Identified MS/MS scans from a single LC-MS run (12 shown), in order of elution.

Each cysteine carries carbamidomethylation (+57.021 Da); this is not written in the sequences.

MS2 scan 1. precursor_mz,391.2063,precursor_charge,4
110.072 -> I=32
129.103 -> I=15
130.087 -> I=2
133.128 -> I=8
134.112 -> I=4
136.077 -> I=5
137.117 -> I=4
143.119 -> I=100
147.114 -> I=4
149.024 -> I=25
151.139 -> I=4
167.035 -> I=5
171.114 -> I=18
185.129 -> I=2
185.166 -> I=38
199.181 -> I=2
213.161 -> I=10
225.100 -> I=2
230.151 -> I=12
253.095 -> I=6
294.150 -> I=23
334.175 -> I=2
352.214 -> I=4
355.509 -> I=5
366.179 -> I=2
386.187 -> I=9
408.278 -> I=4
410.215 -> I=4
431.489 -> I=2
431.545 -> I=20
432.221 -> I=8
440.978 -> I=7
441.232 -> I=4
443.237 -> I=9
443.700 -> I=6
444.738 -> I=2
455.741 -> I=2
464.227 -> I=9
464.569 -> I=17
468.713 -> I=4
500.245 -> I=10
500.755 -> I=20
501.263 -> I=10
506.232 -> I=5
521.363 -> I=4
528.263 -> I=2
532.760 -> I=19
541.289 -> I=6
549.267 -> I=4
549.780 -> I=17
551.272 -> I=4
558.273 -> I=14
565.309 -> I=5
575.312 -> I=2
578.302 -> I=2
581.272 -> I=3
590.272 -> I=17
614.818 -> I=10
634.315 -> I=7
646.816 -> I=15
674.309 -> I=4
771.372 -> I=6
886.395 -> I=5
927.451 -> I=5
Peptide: GLVLDHGARHPDM(+15.99)K
Probability: 99%
Runners-up: none
Explained intensity: 63%; Cleavages seen: 8 of 13; Stretches of unproven order: G1-L2, G7-H10, P11-D12
Ions assigned: y1 (147.114), y2 (294.150), y4 (506.232), y8 (927.451), y8^2+ (464.227), y9^2+ (532.760), y9^3+ (355.509), y10^2+ (590.272), y11^2+ (646.816), y11^3+ (431.545), y12^3+ (464.569), b2 (171.114), y1-H2O (129.103), y1-NH3 (130.087), y2-CH4SO (230.151), y10-CH4SO^2+ (558.273), y10-H2O^2+ (581.272), y11-CH4SO^2+ (614.818), a2 (143.119), int LV-CO (185.166), int LV (213.161), int DH-CO (225.100), int DH (253.095), int LDH (366.179), immonium H (110.072)

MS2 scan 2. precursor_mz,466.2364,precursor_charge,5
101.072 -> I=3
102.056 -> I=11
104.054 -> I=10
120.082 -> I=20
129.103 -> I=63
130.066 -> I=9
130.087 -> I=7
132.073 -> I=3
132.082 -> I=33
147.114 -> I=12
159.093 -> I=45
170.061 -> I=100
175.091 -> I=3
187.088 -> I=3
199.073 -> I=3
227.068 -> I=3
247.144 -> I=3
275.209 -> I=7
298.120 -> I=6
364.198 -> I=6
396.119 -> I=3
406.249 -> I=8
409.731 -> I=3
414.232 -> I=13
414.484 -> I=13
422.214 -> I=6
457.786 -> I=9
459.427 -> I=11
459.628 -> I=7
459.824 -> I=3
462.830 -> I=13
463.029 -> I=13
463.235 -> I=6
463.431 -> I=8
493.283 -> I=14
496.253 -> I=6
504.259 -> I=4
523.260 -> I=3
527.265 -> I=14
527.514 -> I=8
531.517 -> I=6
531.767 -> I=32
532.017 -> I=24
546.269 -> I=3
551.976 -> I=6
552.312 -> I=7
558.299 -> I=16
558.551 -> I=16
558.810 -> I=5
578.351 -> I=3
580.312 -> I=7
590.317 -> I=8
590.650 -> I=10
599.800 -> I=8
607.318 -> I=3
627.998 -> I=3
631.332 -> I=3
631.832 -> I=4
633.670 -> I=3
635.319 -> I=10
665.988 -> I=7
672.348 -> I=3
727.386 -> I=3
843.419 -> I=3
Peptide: WQDEDGKKQLEKDFSSMKK
Probability: 90%
Runners-up: none
Explained intensity: 40%; Cleavages seen: 8 of 18; From protein: Large ribosomal subunit protein uL3 (RPL3, P39023); Stretches of unproven order: W1-E4, G6-D13
Ions assigned: y1 (147.114), y2 (275.209), y3 (406.249), y4 (493.283), y4^2+ (247.144), y5 (580.312), y6 (727.386), y6^2+ (364.198), y14^3+ (551.976), y15^3+ (590.317), y1-H2O (129.103), y1-NH3 (130.087), b2-NH3 (298.120), precursor-NH3^5+ (462.830), immonium Q (101.072), immonium E (102.056), immonium M (104.054), immonium F (120.082), immonium W (159.093), precursor-NH3^5+ 13C (463.029), y14^3+ 13C (552.312), y15^3+ 13C (590.650)

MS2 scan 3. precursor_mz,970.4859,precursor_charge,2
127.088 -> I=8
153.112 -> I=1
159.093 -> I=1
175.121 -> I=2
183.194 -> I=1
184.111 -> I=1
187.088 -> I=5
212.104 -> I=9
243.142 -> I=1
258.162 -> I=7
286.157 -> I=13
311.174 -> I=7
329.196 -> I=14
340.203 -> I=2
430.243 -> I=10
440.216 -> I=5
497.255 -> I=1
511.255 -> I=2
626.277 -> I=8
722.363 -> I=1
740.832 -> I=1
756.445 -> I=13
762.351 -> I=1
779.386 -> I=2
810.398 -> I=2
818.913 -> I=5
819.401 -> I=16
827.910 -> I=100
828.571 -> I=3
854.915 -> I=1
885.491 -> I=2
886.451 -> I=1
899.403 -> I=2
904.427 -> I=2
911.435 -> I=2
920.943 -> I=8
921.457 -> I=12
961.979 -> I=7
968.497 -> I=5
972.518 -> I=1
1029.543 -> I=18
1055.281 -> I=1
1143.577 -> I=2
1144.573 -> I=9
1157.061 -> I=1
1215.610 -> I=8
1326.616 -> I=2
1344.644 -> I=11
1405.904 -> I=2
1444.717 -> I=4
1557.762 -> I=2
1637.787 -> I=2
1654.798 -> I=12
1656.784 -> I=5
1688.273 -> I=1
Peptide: VWPNVEADGSEPTKTPGR
Probability: 99%
Runners-up: none
Explained intensity: 80%; Cleavages seen: 15 of 17; From protein: Phosphatidylinositol 3-kinase catalytic subunit type 3 (PIK3C3, Q8NEB9); Stretches of unproven order: P12-K14
Ions assigned: y1 (175.121), y3 (329.196), y4 (430.243), y7 (756.445), y8 (885.491), y9 (972.518), y10 (1029.543), y11 (1144.573), y12 (1215.610), y13 (1344.644), y14^2+ (722.363), y15 (1557.762), y15^2+ (779.386), y16 (1654.798), y16^2+ (827.910), y17^2+ (920.943), b2 (286.157), b4 (497.255), b8 (911.435), b16^2+ (854.915), y13-H2O (1326.616), y16-NH3 (1637.787), y16-H2O^2+ (818.913), y16-NH3^2+ (819.401), a2 (258.162), precursor-NH3^2+ (961.979), int PN-CO (184.111), int PN (212.104), int PNV (311.174), int PNVE (440.216), int PNVEA (511.255), immonium W (159.093)

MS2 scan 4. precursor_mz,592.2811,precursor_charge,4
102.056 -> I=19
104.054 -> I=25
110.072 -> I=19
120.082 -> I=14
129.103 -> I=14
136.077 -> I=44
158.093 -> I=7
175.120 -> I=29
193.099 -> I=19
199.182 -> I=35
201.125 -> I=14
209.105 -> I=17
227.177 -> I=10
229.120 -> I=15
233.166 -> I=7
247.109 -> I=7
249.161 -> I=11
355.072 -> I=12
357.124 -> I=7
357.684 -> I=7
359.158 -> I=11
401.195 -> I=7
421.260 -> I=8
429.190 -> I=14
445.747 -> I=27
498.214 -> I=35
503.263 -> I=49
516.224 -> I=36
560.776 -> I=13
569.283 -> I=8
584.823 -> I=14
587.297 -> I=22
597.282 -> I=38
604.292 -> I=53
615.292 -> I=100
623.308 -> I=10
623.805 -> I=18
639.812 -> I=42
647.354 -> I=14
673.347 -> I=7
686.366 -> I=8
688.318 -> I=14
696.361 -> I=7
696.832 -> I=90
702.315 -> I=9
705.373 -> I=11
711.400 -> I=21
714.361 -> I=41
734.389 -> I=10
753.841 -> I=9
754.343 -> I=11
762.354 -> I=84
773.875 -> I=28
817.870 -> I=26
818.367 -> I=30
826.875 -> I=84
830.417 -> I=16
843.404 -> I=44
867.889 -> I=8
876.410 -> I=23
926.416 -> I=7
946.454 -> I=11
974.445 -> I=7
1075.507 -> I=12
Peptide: HAGYSVVEMNASDDRSPEVFR
Probability: 99%
Runners-up: none
Explained intensity: 79%; Cleavages seen: 16 of 20; From protein: Chromosome transmission fidelity protein 18 homolog (CHTF18, Q8WVB6); Stretches of unproven order: H1-A2, G3-Y4, P17-E18, V19-F20
Ions assigned: y1 (175.120), y3 (421.260), y5 (647.354), y6 (734.389), y7^2+ (445.747), y8^2+ (503.263), y9^2+ (560.776), y10^2+ (604.292), y11^2+ (639.812), y12^2+ (696.832), y13^2+ (762.354), y14^2+ (826.875), y15^2+ (876.410), b2 (209.105), b4 (429.190), b5 (516.224), b6 (615.292), b7 (714.361), b7^2+ (357.684), b8 (843.404), b9 (974.445), y1-NH3 (158.093), y12-NH3^2+ (688.318), y13-NH3^2+ (753.841), y14-H2O^2+ (817.870), y14-NH3^2+ (818.367), y15-NH3^2+ (867.889), b5-H2O (498.214), b6-H2O (597.282), a4 (401.195), a6 (587.297), a7 (686.366), a9 (946.454), int VE-CO (201.125), int VE (229.120), immonium E (102.056), immonium M (104.054), immonium H (110.072), immonium F (120.082), immonium Y (136.077), y13-NH3^2+ 13C (754.343)

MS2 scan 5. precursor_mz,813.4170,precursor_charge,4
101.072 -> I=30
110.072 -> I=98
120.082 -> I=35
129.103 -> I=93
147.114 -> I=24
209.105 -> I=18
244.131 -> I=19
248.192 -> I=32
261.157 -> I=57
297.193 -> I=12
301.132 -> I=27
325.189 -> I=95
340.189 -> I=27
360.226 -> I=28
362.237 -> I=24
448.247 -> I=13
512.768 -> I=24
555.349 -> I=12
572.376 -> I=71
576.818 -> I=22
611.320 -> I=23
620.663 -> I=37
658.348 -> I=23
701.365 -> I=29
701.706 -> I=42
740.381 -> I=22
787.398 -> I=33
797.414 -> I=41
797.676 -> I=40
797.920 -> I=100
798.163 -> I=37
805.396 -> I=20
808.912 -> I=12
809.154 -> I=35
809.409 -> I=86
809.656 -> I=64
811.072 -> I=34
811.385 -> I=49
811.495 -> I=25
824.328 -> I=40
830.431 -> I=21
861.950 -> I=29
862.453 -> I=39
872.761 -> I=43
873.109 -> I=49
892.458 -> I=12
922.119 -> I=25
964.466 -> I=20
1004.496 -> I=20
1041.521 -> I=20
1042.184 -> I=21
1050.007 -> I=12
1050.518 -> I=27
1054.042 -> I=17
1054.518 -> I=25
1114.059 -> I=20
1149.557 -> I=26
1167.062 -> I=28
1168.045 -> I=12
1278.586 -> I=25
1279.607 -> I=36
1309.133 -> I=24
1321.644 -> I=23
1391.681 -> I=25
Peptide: KLM(+15.99)QLQHEKAELEQHLEQEQEFQVNK
Probability: 99%
Runners-up: none
Explained intensity: 55%; Cleavages seen: 14 of 25; From protein: Coiled-coil domain-containing protein 6 (CCDC6, Q16204); Stretches of unproven order: L2-H7, A10-E13, Q18-E19, Q20-E21, F22-Q23
Ions assigned: y1 (147.114), y2 (261.157), y3 (360.226), y7 (892.458), y9 (1149.557), y10 (1278.586), y11 (1391.681), y17^2+ (1050.007), y18^2+ (1114.059), y25^3+ (1041.521), b7^2+ (448.247), b8^2+ (512.768), b9^2+ (576.818), b13^2+ (797.920), b14^2+ (861.950), b15^3+ (620.663), b16^3+ (658.348), b17^3+ (701.365), b21^3+ (872.761), b23^3+ (964.466), y1-H2O (129.103), y2-NH3 (244.131), precursor-CH4SO^4+ (797.414), precursor-H2O^4+ (808.912), precursor-NH3^4+ (809.154), immonium Q (101.072), immonium H (110.072), immonium F (120.082), b17^3+ 13C (701.706), precursor-NH3^4+ 13C (809.409), precursor-NH3^4+ 13C2 (809.656), b14^2+ 13C (862.453)

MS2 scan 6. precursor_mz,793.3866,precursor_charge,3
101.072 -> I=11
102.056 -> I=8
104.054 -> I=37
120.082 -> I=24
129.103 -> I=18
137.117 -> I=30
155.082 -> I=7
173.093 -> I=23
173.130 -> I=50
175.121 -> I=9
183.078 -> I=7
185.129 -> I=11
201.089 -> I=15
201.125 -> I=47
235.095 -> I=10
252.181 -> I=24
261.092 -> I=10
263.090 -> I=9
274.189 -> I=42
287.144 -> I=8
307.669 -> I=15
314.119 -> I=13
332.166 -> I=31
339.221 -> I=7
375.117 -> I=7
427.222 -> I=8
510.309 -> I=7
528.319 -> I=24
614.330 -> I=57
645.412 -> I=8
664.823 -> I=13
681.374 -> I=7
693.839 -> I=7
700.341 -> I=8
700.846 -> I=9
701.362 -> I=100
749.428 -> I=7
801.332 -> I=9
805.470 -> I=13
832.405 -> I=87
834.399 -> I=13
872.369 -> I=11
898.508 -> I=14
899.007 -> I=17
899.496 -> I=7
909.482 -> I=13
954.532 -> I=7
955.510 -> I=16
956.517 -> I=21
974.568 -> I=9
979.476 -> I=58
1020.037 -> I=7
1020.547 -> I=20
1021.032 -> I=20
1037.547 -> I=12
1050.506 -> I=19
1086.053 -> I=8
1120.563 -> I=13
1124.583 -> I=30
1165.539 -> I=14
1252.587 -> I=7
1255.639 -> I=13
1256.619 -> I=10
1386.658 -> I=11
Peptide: LSQKAPSLEDGSDAFMSPQDVR
Probability: 99%
Runners-up: none
Explained intensity: 55%; Cleavages seen: 11 of 21; From protein: Large neutral amino acids transporter small subunit 3 (SLC43A1, O75387); Stretches of unproven order: L1-S2, Q3-A5, P6-E9, D10-S12, P18-D20
Ions assigned: y1 (175.121), y2 (274.189), y5 (614.330), y5^2+ (307.669), y6 (701.362), y7 (832.405), y8 (979.476), y9 (1050.506), y10 (1165.539), b2 (201.125), b5 (528.319), b9 (954.532), b13^2+ (664.823), b14^2+ (700.341), b5-H2O (510.309), a2 (173.130), int DGSD (375.117), int PSLE (427.222), immonium Q (101.072), immonium E (102.056), immonium M (104.054), immonium F (120.082), b14^2+ 13C (700.846)

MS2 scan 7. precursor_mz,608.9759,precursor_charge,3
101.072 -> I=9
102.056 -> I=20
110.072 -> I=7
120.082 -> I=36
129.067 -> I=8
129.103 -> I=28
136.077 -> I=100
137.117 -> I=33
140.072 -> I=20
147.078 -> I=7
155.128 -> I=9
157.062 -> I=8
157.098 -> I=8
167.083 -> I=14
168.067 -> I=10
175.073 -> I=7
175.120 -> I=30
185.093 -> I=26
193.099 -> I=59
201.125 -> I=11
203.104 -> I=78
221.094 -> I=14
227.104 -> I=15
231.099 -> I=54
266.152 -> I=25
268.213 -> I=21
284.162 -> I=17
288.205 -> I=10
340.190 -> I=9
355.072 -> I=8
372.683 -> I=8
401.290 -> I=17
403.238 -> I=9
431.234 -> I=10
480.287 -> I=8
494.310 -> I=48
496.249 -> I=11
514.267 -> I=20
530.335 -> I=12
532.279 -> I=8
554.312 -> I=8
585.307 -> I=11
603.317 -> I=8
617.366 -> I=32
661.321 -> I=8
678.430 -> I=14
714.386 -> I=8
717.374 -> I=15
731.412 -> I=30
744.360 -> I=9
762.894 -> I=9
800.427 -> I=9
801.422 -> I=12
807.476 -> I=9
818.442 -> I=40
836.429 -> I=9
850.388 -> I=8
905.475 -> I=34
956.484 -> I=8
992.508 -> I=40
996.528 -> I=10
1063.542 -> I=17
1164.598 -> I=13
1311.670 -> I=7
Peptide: TEPSVFTASSSNSELIR
Probability: 99%
Runners-up: none
Explained intensity: 56%; Cleavages seen: 13 of 16; From protein: Deubiquitinating protein VCPIP1 (VCPIP1, Q96JH7); Stretches of unproven order: T1-E2, P3-V5
Ions assigned: y1 (175.120), y2 (288.205), y3 (401.290), y4 (530.335), y5 (617.366), y6 (731.412), y7 (818.442), y8 (905.475), y9 (992.508), y10 (1063.542), y10^2+ (532.279), y11 (1164.598), y12 (1311.670), b2 (231.099), b6 (661.321), y6-NH3 (714.386), y7-H2O (800.427), y7-NH3 (801.422), b5-H2O (496.249), b7-H2O (744.360), a2 (203.104), int SS-CO (147.078), int SS-H2O (157.062), int PS-CO (157.098), int PS-H2O (167.083), int SS (175.073), int PS (185.093), int EP (227.104), int PSV-H2O (266.152), int PSV (284.162), int PSVF (431.234), int PSVFTA (603.317), immonium E (102.056), immonium F (120.082)

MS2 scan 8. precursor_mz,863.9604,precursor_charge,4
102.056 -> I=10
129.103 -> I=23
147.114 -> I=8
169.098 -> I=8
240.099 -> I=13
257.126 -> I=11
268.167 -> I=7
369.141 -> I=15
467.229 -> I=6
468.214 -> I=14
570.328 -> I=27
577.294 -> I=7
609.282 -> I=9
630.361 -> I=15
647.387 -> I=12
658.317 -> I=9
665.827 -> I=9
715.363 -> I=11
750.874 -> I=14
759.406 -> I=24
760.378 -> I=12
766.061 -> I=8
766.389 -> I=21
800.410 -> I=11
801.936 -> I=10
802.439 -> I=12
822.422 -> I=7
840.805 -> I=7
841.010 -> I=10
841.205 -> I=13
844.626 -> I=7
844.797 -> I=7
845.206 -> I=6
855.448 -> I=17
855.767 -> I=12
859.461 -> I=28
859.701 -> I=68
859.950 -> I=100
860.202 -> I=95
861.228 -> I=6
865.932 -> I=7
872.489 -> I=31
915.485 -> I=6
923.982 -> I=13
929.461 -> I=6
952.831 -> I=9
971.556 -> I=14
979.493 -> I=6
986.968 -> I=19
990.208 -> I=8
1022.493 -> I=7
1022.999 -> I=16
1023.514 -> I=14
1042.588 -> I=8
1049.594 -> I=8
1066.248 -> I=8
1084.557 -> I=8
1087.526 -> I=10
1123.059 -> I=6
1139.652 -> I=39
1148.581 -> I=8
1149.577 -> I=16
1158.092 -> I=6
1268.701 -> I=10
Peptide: QQEVIADKQMSVKEDLDKVEPAVIEAQNAVK
Probability: 90%
Runners-up: none
Explained intensity: 68%; Cleavages seen: 12 of 30; From protein: Cytoplasmic dynein 1 heavy chain 1 (DYNC1H1, Q14204); Stretches of unproven order: E3-V4, I5-D15, L16-D17, K18-V19, A26-V30
Ions assigned: y1 (147.114), y6 (630.361), y7 (759.406), y8 (872.489), y9 (971.556), y10 (1042.588), y11 (1139.652), y11^2+ (570.328), y12 (1268.701), y27^3+ (990.208), y29^3+ (1066.248), b2 (257.126), b15^3+ (577.294), b17^2+ (979.493), y1-H2O (129.103), y8-NH3 (855.448), b2-NH3 (240.099), b3-NH3 (369.141), b4-H2O (467.229), b4-NH3 (468.214), b7-H2O (766.389), b9-NH3 (1023.514), b19-NH3^2+ (1084.557), b20-H2O^2+ (1148.581), precursor-H2O^4+ (859.461), precursor-NH3^4+ (859.701), int PA (169.098), int PAV (268.167), immonium E (102.056), precursor-NH3^4+ 13C (859.950), precursor-NH3^4+ 13C2 (860.202)

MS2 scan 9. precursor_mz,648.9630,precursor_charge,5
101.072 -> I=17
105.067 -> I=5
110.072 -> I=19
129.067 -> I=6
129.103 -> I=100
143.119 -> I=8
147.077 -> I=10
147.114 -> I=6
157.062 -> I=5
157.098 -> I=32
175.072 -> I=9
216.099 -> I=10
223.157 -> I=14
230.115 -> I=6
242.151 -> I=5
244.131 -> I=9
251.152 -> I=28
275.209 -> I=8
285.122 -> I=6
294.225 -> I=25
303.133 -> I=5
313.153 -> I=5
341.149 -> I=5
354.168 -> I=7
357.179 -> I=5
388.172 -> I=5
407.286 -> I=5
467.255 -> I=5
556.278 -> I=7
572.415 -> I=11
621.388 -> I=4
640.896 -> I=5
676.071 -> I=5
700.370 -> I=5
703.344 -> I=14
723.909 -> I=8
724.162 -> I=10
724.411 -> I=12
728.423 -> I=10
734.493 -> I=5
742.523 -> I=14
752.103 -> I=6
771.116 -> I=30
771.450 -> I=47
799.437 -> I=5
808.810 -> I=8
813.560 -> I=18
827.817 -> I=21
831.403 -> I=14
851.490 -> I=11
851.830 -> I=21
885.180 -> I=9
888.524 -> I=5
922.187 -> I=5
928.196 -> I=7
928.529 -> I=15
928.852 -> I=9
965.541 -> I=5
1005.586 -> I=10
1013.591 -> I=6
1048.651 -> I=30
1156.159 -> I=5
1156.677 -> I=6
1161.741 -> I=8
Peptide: GVSSQETAGIGASAHLVNFKGTDTVAGLALIKK
Probability: 90%
Runners-up: none
Explained intensity: 69%; Cleavages seen: 15 of 32; From protein: Nicotinamide phosphoribosyltransferase (NAMPT, P43490); Stretches of unproven order: G1-V2, S4-Q5, S13-V25, G27-L28, A29-I31
Ions assigned: y1 (147.114), y2 (275.209), y5 (572.415), y7 (742.523), y8 (813.560), y8^2+ (407.286), y21^3+ (728.423), y22^3+ (752.103), y23^2+ (1156.159), y23^3+ (771.116), y24^3+ (808.810), y25^3+ (827.817), y26^3+ (851.490), y27^3+ (885.180), y28^3+ (928.196), b2 (157.098), b3 (244.131), b4-H2O (313.153), a2 (129.103), int AG (129.067), int SS-CO (147.077), int SS-H2O (157.062), int SS (175.072), int SQ (216.099), int HL-CO (223.157), int TAG (230.115), int AGI (242.151), int HL (251.152), int SSQ-H2O (285.122), int SSQ (303.133), immonium Q (101.072), immonium H (110.072), y23^3+ 13C (771.450), y26^3+ 13C (851.830), y28^3+ 13C (928.529)

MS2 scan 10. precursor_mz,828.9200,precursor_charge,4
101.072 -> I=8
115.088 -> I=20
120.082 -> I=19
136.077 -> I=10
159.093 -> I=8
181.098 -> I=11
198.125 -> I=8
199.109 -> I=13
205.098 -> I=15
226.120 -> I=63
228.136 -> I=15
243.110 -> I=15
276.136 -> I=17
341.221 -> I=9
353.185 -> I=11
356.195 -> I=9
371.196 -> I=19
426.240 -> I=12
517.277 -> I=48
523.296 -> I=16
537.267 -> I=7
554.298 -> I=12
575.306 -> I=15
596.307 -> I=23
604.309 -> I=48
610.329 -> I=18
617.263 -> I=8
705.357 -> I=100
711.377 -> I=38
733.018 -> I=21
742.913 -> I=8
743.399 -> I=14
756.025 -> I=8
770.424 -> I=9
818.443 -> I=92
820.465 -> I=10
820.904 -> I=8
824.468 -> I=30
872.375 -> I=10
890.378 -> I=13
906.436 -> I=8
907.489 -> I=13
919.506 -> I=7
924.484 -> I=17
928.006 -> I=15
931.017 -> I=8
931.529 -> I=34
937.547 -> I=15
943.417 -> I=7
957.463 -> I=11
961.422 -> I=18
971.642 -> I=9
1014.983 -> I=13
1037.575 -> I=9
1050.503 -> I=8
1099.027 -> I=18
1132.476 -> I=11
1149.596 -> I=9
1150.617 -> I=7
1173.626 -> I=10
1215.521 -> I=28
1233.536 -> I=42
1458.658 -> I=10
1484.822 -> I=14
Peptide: FGAMGGGGPSAAGGGTPQPTATPTLNQLLTSPSSAR
Probability: 90%
Runners-up: none
Explained intensity: 67%; Cleavages seen: 14 of 35; From protein: AT-rich interactive domain-containing protein 1A (ARID1A, O14497); Stretches of unproven order: F1-G2, M4-A11, P17-Q18, P19-T22, P23-L25, N26-Q27, P32-R36
Ions assigned: y5 (517.277), y6 (604.309), y7 (705.357), y7^2+ (353.185), y8 (818.443), y9 (931.529), y11 (1173.626), y14 (1484.822), y14^2+ (742.913), y18^2+ (928.006), b2 (205.098), b3 (276.136), b11 (890.378), b12 (961.422), b15 (1132.476), b16 (1233.536), b18 (1458.658), b8-H2O (617.263), b11-H2O (872.375), b12-H2O (943.417), b16-H2O (1215.521), int TP-H2O (181.098), int PQ-CO (198.125), int TP (199.109), int PQ (226.120), int LN (228.136), int NQ (243.110), int LNQ (356.195), int PTAT (371.196), int PTLN (426.240), int PTLNQ (554.298), int PQPTAT (596.307), immonium Q (101.072), immonium F (120.082)

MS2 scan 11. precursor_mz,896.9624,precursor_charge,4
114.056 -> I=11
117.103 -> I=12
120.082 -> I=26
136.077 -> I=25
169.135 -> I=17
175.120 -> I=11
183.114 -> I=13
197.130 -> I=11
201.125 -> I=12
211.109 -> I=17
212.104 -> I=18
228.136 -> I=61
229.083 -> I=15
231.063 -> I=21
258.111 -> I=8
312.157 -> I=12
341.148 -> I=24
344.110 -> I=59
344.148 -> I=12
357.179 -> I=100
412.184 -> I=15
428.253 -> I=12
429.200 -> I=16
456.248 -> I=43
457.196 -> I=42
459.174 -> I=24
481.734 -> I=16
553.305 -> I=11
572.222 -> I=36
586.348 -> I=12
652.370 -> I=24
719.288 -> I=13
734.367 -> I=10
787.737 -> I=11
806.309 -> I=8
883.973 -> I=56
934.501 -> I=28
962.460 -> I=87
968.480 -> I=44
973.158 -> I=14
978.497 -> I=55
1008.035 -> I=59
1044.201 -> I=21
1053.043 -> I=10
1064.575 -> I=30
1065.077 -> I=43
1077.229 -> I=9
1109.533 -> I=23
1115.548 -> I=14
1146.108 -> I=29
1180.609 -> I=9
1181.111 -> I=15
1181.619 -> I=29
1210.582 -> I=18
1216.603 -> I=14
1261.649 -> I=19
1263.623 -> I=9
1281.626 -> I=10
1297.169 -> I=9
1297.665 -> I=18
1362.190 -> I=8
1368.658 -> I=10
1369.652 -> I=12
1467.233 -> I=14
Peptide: VQEVPVPNEACAYLFTPEWLQGINKDRPTGR
Probability: 99%
Runners-up: none
Explained intensity: 55%; Cleavages seen: 15 of 30; From protein: Rho guanine nucleotide exchange factor 40 (ARHGEF40, Q8TER5); Stretches of unproven order: V1-Q2, P7-E9, P17-D26, R27-G30
Ions assigned: y1 (175.120), y5 (586.348), y15^2+ (883.973), y16^2+ (934.501), y17^2+ (1008.035), y18^2+ (1064.575), y19^2+ (1146.108), y20^2+ (1181.619), y21^2+ (1261.649), y22^2+ (1297.169), y25^2+ (1467.233), y25^3+ (978.497), b2 (228.136), b3 (357.179), b4 (456.248), b5 (553.305), b6 (652.370), b2-NH3 (211.109), a4 (428.253), int VP-CO (169.135), int VP (197.130), int PN (212.104), int QE (258.111), int PNE (341.148), int PNEA (412.184), immonium F (120.082), immonium Y (136.077), y18^2+ 13C (1065.077), y22^2+ 13C (1297.665)

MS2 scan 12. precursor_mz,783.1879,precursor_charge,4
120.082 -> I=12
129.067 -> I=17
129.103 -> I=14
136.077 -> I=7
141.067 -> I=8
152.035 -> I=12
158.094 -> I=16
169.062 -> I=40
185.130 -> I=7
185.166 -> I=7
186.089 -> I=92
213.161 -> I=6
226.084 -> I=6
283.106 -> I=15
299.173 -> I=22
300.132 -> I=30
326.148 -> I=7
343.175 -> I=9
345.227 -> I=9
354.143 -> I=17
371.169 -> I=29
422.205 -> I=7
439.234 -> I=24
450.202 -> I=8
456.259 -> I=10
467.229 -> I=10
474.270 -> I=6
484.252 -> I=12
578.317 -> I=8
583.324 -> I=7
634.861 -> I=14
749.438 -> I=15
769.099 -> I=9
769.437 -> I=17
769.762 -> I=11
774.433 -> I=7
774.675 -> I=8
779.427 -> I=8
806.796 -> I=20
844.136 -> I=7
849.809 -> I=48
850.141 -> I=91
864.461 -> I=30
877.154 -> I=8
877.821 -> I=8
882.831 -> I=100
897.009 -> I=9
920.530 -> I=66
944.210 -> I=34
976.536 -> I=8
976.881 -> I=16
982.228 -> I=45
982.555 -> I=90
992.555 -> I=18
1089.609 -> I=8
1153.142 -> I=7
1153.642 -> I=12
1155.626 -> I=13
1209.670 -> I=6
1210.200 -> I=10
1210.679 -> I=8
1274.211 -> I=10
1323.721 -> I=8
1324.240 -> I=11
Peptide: GQNALVELQTQRPIALELYKDFKELGR
Probability: 99%
Runners-up: none
Explained intensity: 81%; Cleavages seen: 14 of 26; From protein: HBS1-like protein (HBS1L, Q9Y450); Stretches of unproven order: G1-Q2, Q9-E17, F22-K23, L25-R27
Ions assigned: y3 (345.227), y4 (474.270), y6 (749.438), y7 (864.461), y8 (992.555), y9 (1155.626), y9^2+ (578.317), y10^2+ (634.861), y19^2+ (1153.142), y19^3+ (769.099), y20^2+ (1209.670), y20^3+ (806.796), y21^2+ (1274.211), y21^3+ (849.809), y22^3+ (882.831), y23^3+ (920.530), y24^3+ (944.210), y25^3+ (982.228), b2 (186.089), b3 (300.132), b4 (371.169), b5 (484.252), b6 (583.324), y4-H2O (456.259), b2-NH3 (169.062), b3-NH3 (283.106), b4-NH3 (354.143), b5-NH3 (467.229), a2 (158.094), a4 (343.175), int AL (185.130), int LV-CO (185.166), int LV (213.161), int NAL (299.173), immonium F (120.082), immonium Y (136.077), y19^3+ 13C (769.437), y21^3+ 13C (850.141), y25^3+ 13C (982.555), y19^2+ 13C (1153.642)

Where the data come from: Sample organism: Homo sapiens. Conditions of this sample: extract: whole proteome; method: triplex SILAC (light/medium/heavy), basic reversed-phase fractionation, Q Exactive; silac mix: light DMSO, medium lenalidomide 1 uM, heavy lenalidomide 10 uM; fraction: 23. Proteolytic enzyme: trypsin. Fragmentation: HCD.